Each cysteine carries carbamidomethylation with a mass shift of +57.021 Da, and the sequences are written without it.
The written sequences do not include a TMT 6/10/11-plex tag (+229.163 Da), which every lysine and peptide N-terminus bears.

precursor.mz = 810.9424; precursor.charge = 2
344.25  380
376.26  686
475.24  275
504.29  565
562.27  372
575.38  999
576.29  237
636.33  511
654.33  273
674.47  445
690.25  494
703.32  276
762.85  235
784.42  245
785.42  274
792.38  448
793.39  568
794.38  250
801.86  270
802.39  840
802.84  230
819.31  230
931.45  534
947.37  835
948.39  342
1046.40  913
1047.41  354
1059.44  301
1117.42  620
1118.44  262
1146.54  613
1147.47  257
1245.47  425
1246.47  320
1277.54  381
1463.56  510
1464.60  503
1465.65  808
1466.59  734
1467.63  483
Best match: NMSQEQVAQK
P(correct): 0.99
Mods: only the fixed ones | Theoretical neutral mass: 1619.8707 Da | Explained intensity: 68% | Backbone bonds with an ion: 9 of 9 | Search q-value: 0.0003 | Protein's organism: Homo sapiens | Precursor neutral mass: 1619.870 Da | Stretches of unproven order: none
Annotation:
344.25  380 "b1+"
376.26  686 "y1+"
475.24  275 "b2+"
504.29  565 "y2+"
562.27  372 "b3+"
575.38  999 "y3+"
576.29  237 "y3+ 13C"
636.33  511 "?"
654.33  273 "?"
674.47  445 "y4+"
690.25  494 "b4+"
703.32  276 "?"
762.85  235 "?"
784.42  245 "y5-H2O+"
785.42  274 "y5-NH3+"
792.38  448 "?"
793.39  568 "?"
794.38  250 "?"
801.86  270 "precursor-H2O++"
802.39  840 "y5+"
802.84  230 "?"
819.31  230 "b5+"
931.45  534 "y6+"
947.37  835 "b6+"
948.39  342 "b6+ 13C"
1046.40  913 "b7+"
1047.41  354 "b7+ 13C"
1059.44  301 "y7+"
1117.42  620 "b8+"
1118.44  262 "b8+ 13C"
1146.54  613 "y8+"
1147.47  257 "y8+ 13C"
1245.47  425 "b9+"
1246.47  320 "b9+ 13C"
1277.54  381 "y9+"
1463.56  510 "?"
1464.60  503 "?"
1465.65  808 "?"
1466.59  734 "?"
1467.63  483 "?"

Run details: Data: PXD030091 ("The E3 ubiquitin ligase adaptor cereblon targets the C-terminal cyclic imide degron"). Species in the dataset: Homo sapiens and Bos taurus. Sample details: strain: HEK293T; material: cultured cells; extract: tryptic peptides, high-pH reversed-phase fraction; fraction: 8. The proteins were cleaved with trypsin. Acquired on Orbitrap Fusion Lumos with CID. Fragments were measured at unit resolution, so match them within 0.5 m/z.